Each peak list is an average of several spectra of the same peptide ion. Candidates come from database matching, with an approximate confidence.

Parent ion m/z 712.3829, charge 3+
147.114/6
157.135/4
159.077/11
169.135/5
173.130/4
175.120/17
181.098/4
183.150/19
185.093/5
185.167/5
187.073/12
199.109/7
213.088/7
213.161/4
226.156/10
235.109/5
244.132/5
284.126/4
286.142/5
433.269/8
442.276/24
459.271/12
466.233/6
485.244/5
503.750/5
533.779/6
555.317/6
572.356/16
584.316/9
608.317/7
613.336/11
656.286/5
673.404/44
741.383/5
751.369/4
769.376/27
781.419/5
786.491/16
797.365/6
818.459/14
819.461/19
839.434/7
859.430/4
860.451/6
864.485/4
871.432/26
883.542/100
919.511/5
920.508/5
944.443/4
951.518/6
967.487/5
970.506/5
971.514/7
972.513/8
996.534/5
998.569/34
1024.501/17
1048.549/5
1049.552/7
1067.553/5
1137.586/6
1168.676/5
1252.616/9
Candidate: GEPKDELPTGIDPLTLNAVR - very strong, 99%
PTMs: none
Chemical formula: C93H155N25O32
Monoisotopic mass: 2134.1270 Da
Matched intensity: 63%
Backbone bonds with an ion: 12 of 19
Protein: Transcriptional regulatory protein DpiA (dpiA, P0AEF4)
Protein positions: 149-168
Taxon: Escherichia coli
Residues whose order the peaks leave open: G1-E2, K4-L7, P8-T9, N17-V19
Annotated peaks:
a2 159.077
y1 175.120
PT-H2O internal 181.098
DP-CO internal 185.093
b2 187.073
PT internal 199.109
DP internal 213.088
PK internal 226.156
KD internal 244.132
b3 284.126
GID internal 286.142
y8-H2O++ 433.269
y8++ 442.276
y4 459.271
b10-H2O++ 503.750
y5 572.356
y6 673.404
a7 741.383
b7-H2O 751.369
b7 769.376
y7 786.491
y8 883.542
b9 967.487
b19-NH3++ 972.513
y9 998.569
b10 1024.501
b11 1137.586
y11 1168.676
b12 1252.616

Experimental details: Organism: Escherichia coli. For these spectra the fragmentation method was HCD.